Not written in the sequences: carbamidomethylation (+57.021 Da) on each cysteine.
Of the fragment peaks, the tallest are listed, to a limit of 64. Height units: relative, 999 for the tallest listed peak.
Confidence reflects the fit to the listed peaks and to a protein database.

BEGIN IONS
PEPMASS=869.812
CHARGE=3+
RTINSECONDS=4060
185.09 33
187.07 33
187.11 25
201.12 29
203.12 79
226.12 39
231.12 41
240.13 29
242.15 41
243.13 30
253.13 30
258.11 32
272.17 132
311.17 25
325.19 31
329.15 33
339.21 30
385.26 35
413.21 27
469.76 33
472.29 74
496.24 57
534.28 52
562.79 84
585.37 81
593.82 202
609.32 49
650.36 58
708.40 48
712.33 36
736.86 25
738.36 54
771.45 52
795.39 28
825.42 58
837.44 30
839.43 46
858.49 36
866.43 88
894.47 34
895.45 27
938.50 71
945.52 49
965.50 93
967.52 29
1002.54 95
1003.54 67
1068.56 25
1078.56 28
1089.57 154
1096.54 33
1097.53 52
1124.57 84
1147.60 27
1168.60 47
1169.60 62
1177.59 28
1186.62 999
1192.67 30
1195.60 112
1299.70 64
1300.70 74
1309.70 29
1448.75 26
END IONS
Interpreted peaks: {"272.17": "y2 +PR", "385.26": "y3 +L", "472.29": "y4 +S", "585.37": "y5 +L", "771.45": "y6 +W", "858.49": "y7 +S", "945.52": "y8 +S", "1002.54": "y9 +G", "1089.57": "y10 +S", "1186.62": "y11 +P", "593.82": "y11^2", "1299.70": "y12 +L", "650.36": "y12^2", "231.12": "b2 +VM", "712.33": "b7", "825.42": "b8 +L", "938.50": "b9 +L", "1124.57": "b11 +EG", "1195.60": "b12 +A", "1168.60": "y11-H2O", "1169.60": "y11-NH3", "1177.59": "b12-H2O", "203.12": "a2", "185.09": "int. PS", "187.07": "int. EG", "201.12": "int. LS", "242.15": "int. GAI", "243.13": "int. EL", "258.11": "int. EGA", "329.15": "int. PSGS", "1300.70": "y12 iso1"}
Best match: VMVD[-18.0106]GVELLEGAILPSGSSWLSLPR, probability 0.70; else VMVDGVE[-18.0106]LLEGAILPSGSSWLSLPR, probability 0.20
The site of the modification is ambiguous.

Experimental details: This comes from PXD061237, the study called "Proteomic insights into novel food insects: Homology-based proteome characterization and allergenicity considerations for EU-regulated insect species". Peptides were generated by digestion with trypsin. Instrument used: Q Exactive HF.